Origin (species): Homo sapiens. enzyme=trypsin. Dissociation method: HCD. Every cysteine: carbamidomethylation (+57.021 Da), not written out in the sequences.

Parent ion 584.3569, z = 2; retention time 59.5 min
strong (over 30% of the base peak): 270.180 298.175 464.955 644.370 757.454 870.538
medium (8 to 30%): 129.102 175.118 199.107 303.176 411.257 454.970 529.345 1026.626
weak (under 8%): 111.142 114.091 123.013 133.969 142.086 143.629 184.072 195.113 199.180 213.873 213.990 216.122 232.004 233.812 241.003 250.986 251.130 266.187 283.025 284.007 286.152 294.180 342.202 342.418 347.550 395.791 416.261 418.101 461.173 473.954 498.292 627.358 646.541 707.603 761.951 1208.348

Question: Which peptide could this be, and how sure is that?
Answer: [+42.0106]-VGVLLDILQR
Confidence: secure, 99%

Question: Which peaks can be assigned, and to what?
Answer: 175.118 [y1]; 303.176 [y2]; 416.261 [y3]; 529.345 [y4]; 644.370 [y5]; 757.454 [y6]; 870.538 [y7]; 1026.626 [y9]; 142.086 [b1]; 199.107 [b2]; 298.175 [b3]; 411.257 [b4]; 286.152 [y2-NH3]; 114.091 [a1]; 270.180 [a3]; 342.202 [LLD internal]

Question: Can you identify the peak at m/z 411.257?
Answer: At m/z 411.257: b4, corresponding to the first 4 residues (VGVL), charge 1+.

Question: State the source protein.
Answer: Caspase recruitment domain-containing protein 9 (CARD9, Q9H257), residues 61 to 70.